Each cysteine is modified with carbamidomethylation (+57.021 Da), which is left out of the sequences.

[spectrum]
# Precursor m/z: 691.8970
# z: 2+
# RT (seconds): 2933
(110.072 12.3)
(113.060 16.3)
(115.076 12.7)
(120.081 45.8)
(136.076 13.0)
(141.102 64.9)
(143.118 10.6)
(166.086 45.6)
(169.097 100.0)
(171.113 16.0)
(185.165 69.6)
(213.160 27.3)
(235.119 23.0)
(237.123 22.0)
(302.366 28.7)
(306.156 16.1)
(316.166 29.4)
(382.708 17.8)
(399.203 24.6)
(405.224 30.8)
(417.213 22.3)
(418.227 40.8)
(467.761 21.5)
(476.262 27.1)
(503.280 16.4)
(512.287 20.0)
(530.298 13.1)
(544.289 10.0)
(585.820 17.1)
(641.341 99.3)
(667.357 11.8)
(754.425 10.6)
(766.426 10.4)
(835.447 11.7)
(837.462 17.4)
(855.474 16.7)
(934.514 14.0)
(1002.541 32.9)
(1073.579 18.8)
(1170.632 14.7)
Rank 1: LVPAFTIPHAVAF (0.99)
Modified residues: none
Explained intensity: 76%
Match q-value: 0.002
Peptide ends: one end was not made by the enzyme
Order not shown by the fragments: L1-V2, H9-V11
Peak annotations: internal-PA 169.10; y6 641.34; a2 185.17; internal-PA-CO 141.10; imm. F 120.08; y1 166.09; y9 1002.54; internal-PHAV 405.22; internal-PAF 316.17; b2 213.16; internal-PHAVA 476.26; internal-PH 235.12; internal-PAFT 417.21; y2 237.12; y10 1073.58; y8-H2O 837.46; y11^2 585.82; y8 855.47; internal-PHA 306.16; internal-AV 171.11; y11 1170.63; internal-PAFTI 530.30; imm. H 110.07; internal-AV-CO 143.12; y7 754.43; y5 544.29

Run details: Taxon: Legionella pneumophila. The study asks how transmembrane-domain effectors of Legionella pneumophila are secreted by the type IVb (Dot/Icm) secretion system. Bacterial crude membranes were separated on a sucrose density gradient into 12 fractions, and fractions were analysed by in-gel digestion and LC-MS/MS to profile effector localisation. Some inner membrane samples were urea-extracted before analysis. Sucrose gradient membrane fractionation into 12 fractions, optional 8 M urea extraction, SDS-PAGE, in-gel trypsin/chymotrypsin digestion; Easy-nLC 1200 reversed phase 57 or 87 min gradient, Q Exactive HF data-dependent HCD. Digestion protease: trypsin. Fragmentation method: HCD.